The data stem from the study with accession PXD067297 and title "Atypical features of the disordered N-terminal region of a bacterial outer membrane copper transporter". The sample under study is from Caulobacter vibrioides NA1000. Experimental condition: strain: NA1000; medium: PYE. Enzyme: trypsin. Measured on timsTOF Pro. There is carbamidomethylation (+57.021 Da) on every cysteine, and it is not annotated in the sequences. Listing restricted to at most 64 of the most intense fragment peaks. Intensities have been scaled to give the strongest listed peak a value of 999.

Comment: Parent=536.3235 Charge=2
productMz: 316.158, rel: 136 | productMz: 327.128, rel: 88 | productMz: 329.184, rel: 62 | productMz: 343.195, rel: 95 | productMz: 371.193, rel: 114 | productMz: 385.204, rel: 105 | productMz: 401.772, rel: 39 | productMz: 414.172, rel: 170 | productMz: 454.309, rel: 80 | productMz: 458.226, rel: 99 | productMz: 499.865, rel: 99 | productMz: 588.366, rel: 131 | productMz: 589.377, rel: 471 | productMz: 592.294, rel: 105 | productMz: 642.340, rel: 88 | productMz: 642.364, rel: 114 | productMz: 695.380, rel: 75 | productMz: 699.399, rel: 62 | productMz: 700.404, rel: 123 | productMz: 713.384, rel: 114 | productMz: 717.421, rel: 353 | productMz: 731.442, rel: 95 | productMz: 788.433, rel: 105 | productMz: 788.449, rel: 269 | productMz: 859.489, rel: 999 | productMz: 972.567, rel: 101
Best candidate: VLAAEGLASLK
Probability: 99%
Modifications: none; Formula: C48H86N12O15; Precursor mass error: -1.0 ppm; Matched intensity: 50%; Cleavages seen: 5 of 10; Protein: ORF6N domain protein (CCNA_03466, A0A0H3CDC7); Organism: Caulobacter vibrioides; Precursor neutral mass: 1070.632 Da; Residues whose order the peaks leave open: G6-K11
Peak identities:
y6: 588.366
y7: 717.421
y8: 788.449
y9: 859.489
y10: 972.567
y7-H2O: 699.399
AEGL internal: 371.193
LAAE internal: 385.204